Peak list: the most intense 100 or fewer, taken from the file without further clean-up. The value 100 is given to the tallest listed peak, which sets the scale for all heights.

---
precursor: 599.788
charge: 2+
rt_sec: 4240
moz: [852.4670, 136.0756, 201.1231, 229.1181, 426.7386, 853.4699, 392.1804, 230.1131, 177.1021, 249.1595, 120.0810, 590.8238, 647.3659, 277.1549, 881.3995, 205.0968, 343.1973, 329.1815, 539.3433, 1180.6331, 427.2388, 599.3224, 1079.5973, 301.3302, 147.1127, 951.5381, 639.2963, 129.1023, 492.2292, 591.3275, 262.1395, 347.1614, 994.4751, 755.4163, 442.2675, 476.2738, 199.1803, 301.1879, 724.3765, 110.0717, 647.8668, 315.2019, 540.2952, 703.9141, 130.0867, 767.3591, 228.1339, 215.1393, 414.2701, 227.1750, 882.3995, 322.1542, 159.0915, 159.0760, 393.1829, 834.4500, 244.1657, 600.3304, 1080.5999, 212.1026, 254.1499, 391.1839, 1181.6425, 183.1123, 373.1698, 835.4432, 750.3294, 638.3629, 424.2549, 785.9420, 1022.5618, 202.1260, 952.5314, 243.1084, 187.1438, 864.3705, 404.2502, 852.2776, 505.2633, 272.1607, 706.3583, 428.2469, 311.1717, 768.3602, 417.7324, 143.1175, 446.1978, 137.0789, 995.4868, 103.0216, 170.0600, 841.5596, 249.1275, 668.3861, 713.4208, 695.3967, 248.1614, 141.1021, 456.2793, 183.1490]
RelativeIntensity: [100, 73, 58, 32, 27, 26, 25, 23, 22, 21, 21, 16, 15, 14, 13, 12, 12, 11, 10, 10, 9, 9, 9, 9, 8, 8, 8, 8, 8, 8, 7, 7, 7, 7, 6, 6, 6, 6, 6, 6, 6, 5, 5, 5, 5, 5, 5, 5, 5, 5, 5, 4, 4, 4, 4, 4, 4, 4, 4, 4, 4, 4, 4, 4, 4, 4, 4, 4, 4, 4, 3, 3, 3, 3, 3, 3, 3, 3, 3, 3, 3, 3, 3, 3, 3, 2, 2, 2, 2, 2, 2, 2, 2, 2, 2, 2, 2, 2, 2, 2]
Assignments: 147.1127 [y1+] | 262.1395 [y2+] | 391.1839 [y3+] | 492.2292 [y4+] | 639.2963 [y5+] | 767.3591 [y6+] | 881.3995 [y7+] | 994.4751 [y8+] | 205.0968 [b2+] | 129.1023 [y1-H2O+] | 130.0867 [y1-NH3+] | 373.1698 [y3-H2O+] | 750.3294 [y6-NH3+] | 864.3705 [y7-NH3+] | 177.1021 [a2+] | 120.0810 [imm(F)] | 768.3602 [y6+ isotope] | 882.3995 [y7+ isotope] | 995.4868 [y8+ isotope]
Interpretation: GFLNQFTEDK
ID confidence: confident
Formula: C54H79N13O18; Monoisotopic mass: 1197.5666 Da; Intensity explained: 16%; From protein: Focal adhesion kinase 1 (Ptk2, P34152); Protein positions: 132-141; Protein's organism: Mus musculus; Residues whose order the peaks leave open: G1-F2

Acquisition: The sample material stems from Mus musculus. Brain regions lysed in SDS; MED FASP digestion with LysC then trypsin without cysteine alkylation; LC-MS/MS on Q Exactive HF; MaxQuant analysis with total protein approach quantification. Sample details: strain: C57BL/10J; extract: SDS lysate, MED FASP LysC and trypsin digest. Protein cleavage by trypsin. Instrument: Q Exactive HF; fragmentation: HCD.